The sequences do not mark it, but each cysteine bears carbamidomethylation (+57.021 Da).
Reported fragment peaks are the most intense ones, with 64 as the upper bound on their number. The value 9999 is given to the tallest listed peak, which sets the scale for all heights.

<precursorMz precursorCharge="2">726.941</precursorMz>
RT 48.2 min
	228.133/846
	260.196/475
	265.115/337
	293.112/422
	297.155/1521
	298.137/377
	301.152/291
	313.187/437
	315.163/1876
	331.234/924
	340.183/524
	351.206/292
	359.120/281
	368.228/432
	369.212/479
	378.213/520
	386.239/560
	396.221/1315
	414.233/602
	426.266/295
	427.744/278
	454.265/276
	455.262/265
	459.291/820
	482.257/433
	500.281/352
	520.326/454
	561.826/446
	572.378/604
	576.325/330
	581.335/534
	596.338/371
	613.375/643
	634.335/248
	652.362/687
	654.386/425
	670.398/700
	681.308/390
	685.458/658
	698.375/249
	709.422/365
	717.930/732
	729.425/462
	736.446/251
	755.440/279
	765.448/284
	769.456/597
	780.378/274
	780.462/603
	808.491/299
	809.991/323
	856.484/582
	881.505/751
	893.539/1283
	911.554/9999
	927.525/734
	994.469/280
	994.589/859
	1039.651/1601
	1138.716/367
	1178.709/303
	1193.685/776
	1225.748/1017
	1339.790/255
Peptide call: LNSVKPELLQALK
Confidence in the match: very strong, 99%
Formula: C66H117N17O19
Share of listed intensity explained: 73%
Backbone bonds with an ion: 10 of 12
Organism: Arabidopsis thaliana
Observed mass: 1451.867 Da
Cleavage: one end was not made by the enzyme
Marked peaks:
* 911.55 = y8
* 315.16 = b3
* 1039.65 = y9
* 297.16 = b3-18
* 396.22 = b4-18
* 893.54 = y8-18
* 1225.75 = y11
* 331.23 = y3
* 994.59 = b9
* 228.13 = b2
* 459.29 = y4
* 1193.69 = b11
* 881.51 = b8
* 717.93 = precursor-18(2+)
* 670.40 = y12(2+)
* 652.36 = internal PELLQA
* 685.46 = y6
* 613.38 = y11(2+)
* 572.38 = y5
* 414.23 = b4
* 386.24 = a4
* 340.18 = internal PEL
* 260.20 = y2
* 520.33 = y9(2+)
* 561.83 = b10(2+)
* 313.19 = internal LQA
* 298.14 = b3-17
* 1138.72 = y10
* 426.27 = internal LLQA
* 301.15 = internal NSV
* 454.27 = internal VKPE
* 1339.79 = y12

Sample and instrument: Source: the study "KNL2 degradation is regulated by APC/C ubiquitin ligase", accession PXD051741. Sampled organism(s): Arabidopsis thaliana. Recorded for this sample: extract: IgG bead affinity purification, in-gel tryptic digest. Protein cleavage by trypsin. Instrument: maXis.